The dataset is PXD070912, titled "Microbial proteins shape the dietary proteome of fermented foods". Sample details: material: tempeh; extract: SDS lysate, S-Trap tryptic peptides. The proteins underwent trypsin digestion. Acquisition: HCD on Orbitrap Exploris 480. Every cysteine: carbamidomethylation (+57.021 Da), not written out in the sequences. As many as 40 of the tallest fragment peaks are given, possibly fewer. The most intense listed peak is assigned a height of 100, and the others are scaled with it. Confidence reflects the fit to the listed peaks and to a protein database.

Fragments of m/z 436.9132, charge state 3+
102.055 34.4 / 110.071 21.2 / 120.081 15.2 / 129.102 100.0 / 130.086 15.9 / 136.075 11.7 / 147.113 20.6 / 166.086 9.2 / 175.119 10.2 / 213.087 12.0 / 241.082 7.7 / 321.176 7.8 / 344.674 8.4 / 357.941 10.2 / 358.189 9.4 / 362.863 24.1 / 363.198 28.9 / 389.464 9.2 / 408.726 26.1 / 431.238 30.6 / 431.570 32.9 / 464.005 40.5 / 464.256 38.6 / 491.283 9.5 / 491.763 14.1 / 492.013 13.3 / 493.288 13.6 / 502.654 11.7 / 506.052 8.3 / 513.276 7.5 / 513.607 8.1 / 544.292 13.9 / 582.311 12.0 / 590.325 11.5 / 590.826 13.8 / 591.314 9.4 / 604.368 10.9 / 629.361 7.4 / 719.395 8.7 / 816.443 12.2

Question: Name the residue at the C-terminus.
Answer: Residue: lysine (K).

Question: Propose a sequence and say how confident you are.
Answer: KQVHPDIGISSK [0.99]

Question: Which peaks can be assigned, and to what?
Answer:
- 147.113: y1
- 321.176: y3
- 491.283: y5
- 604.368: y6
- 719.395: y7
- 816.443: y8
- 408.726: y8++
- 590.826: y11++
- 493.288: b4
- 129.102: y1-H2O
- 130.086: y1-NH3
- 582.311: y11-NH3++
- 120.081: b2-H2O++
- 344.674: b6-NH3++
- 431.238: p-NH3+++
- 110.071: H immonium
- 431.570: p-NH3+++ iso1